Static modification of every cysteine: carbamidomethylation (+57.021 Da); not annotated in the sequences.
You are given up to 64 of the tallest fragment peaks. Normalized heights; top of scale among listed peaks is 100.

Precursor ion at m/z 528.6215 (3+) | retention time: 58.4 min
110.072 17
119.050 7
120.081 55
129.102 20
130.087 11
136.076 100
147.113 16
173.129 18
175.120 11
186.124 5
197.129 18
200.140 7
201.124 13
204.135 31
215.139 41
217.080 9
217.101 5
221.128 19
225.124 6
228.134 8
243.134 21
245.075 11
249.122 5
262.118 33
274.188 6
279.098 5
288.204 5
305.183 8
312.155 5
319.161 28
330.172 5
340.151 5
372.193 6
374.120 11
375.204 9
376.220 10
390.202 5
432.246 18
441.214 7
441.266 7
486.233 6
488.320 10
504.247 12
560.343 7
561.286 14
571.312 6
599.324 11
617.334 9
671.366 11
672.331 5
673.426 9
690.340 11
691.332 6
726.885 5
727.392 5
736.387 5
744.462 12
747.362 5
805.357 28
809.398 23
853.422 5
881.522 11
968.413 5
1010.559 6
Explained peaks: 147.113 is y1 +K | 305.183 is y3 +GT | 376.220 is y4 +A | 560.343 is y6 +AI | 673.426 is y7 +L | 744.462 is y8 +A | 881.522 is y9 +H | 441.266 is y9(2+) | 1010.559 is y10 +E | 571.312 is y11(2+) +M | 671.366 is y13(2+) +SL | 243.134 is b2 +IQ[Deamidated] | 129.102 is y1-18 | 130.087 is y1-17 | 726.885 is y14-18(2+) | 225.124 is b2-18 | 312.155 is b3-18 | 504.247 is b9-17(2+) | 215.139 is a2 | 110.072 is H immonium | 727.392 is y14-18(2+) M+1
Peptide call: IQ[Deamidated]SLMEHALAIAGTK
Match confidence: 95%
Mods: deamidation on Q2
Molecular formula: C69H118N18O22S
Error: +2.4 ppm
Bond coverage: 10 of 14
Observed mass: 1582.843 Da

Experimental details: For digestion, trypsin was used. Fragmentation mode: HCD.